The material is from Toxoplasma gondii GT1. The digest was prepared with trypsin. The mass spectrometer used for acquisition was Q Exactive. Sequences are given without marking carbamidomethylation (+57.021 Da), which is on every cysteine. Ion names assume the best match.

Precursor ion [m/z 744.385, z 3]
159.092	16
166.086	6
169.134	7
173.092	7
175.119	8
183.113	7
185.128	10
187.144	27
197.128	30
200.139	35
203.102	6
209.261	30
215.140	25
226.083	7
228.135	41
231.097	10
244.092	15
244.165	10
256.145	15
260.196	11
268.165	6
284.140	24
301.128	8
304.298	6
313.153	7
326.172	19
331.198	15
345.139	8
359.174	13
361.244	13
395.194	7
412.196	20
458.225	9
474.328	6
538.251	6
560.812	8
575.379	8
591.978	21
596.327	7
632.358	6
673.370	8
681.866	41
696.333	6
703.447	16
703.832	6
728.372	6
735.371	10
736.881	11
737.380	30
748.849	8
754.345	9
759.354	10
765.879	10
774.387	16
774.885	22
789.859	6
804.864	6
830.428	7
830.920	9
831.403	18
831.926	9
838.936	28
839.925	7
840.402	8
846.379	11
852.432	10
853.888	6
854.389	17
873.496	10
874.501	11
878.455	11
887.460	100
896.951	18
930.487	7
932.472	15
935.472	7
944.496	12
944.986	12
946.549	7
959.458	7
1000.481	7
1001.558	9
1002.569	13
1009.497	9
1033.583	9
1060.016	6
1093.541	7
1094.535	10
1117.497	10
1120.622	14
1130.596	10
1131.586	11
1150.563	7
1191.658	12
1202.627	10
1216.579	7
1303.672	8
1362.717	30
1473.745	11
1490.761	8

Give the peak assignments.
887.460 -> y(17)^2, 681.866 -> y(14)^2, 737.380 -> y(15)-NH3^2, 197.128 -> b(2)-H2O, 1362.717 -> y(14), 838.936 -> y(16)^2, 187.144 -> a(2), 215.140 -> b(2), 284.140 -> int(PW), 412.196 -> int(PWQ), 326.172 -> b(3)-H2O, 703.447 -> y(7), 159.092 -> immonium W, 256.145 -> int(PW-CO), 244.092 -> int(EN), 1120.622 -> y(11), 361.244 -> y(3), 944.496 -> y(18)^2, 1191.658 -> y(12), 1473.745 -> y(15)-NH3, 736.881 -> y(15)-H2O^2, 878.455 -> y(17)-H2O^2, 260.196 -> y(2), 231.097 -> int(TE), 1033.583 -> y(10), 458.225 -> b(4), 345.139 -> int(TEN), 560.812 -> y(11)^2, 575.379 -> y(5), 1490.761 -> y(15), 226.083 -> int(EN-H2O), 946.549 -> y(9), 1000.481 -> y(19)-NH3^2, 596.327 -> y(12)^2, 830.428 -> y(16)-NH3^2, 935.472 -> y(18)-H2O^2, 173.092 -> int(AT), 203.102 -> int(TE-CO), 474.328 -> y(4), 538.251 -> b(5)-NH3

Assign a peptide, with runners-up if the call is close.
LTENPWQGNASSDKGATLTIK
Probability: 99%
Runners-up: nothing close

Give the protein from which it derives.
Major surface antigen p30 (P13664), residues 250 to 270 (other genes whose proteins hold it: 3).

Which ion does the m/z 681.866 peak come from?
For m/z 681.866, the assignment is y(14)^2: the last 14 residues (GNASSDKGATLTIK), charge 2+.

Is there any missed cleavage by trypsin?
Total missed: 1 (after K14).